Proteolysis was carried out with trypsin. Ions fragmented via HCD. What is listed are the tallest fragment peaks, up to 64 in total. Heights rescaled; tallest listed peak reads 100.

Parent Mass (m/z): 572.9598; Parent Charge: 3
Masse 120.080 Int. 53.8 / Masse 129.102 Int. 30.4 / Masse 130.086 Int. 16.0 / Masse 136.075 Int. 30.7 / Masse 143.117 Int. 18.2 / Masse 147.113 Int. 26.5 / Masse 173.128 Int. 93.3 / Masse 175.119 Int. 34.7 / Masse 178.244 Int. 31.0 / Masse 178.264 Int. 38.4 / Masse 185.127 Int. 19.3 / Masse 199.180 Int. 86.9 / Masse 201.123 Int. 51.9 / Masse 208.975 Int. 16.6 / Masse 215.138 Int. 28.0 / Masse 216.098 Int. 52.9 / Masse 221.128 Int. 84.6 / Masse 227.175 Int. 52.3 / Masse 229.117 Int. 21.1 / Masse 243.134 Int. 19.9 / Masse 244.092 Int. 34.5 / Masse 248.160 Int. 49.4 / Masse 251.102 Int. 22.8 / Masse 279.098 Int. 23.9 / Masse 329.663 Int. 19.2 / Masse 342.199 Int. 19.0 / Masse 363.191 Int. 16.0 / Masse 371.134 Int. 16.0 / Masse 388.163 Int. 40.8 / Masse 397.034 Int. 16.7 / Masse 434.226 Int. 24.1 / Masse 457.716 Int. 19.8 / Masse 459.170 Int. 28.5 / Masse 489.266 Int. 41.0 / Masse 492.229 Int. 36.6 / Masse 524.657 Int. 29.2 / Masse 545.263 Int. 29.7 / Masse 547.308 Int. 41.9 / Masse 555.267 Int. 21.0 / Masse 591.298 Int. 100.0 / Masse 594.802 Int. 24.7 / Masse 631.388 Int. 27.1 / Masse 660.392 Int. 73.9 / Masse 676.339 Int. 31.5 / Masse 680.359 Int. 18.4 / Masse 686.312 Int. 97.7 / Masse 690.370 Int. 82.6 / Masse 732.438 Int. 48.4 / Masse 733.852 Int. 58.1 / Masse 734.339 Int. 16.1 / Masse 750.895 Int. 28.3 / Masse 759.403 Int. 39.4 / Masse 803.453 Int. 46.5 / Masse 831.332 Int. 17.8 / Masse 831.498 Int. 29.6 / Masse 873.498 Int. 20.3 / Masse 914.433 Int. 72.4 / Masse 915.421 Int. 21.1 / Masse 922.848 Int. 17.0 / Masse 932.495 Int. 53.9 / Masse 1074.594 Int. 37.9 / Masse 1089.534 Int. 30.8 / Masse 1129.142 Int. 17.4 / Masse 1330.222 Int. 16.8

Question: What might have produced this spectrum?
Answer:
- NDDKNVVEIVVEDTK | 0.99

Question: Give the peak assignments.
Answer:
mz,ion
147.113,y(1)
248.160,y(2)
363.191,y(3)
492.229,y(4)
591.298,y(5)
690.370,y(6)
803.453,y(7)
932.495,y(8)
686.312,b(6)
914.433,b(8)
457.716,b(8)^2+
129.102,y(1)-H2O
130.086,y(1)-NH3

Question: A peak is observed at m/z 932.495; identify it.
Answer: Peak at m/z 932.495, assigned y(8): the last 8 residues (EIVVEDTK), charge 1+.

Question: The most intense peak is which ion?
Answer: For m/z 591.298, the assignment is y(5): the last 5 residues (VEDTK), charge 1+.

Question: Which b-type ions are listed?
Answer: b6 and b8.